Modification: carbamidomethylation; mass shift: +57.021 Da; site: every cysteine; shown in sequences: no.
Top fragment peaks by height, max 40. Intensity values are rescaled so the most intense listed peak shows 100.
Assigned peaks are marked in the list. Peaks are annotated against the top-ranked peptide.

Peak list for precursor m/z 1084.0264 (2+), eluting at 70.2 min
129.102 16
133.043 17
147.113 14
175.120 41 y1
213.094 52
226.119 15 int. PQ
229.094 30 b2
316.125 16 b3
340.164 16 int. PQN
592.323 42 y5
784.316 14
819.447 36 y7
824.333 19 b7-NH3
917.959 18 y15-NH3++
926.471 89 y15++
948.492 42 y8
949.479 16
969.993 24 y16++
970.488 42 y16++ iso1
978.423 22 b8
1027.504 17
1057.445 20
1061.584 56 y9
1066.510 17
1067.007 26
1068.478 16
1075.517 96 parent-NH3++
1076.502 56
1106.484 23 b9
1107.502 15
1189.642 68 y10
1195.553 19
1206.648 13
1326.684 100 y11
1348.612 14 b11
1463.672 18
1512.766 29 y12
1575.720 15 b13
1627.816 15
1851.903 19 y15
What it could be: {"NNSPQNWHQLENIGNFVR": "very strong"}
Chemical formula: C94H139N31O29
Monoisotopic mass: 2166.0355 Da
Mass error: +1.3 ppm
Intensity explained: 71%
Bond coverage: 10 of 17
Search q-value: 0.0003
Species: Danio rerio
Cleavage: one end was not made by the enzyme
Stretches of unproven order: P4-N6, N12-I13, G14-V17

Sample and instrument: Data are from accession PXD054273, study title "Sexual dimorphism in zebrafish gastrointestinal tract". The sample comes from Danio rerio. Sample conditions: material: gastrointestinal tract. The proteins had been digested by trypsin. The instrument in this experiment was Q Exactive HF; ions were fragmented by HCD.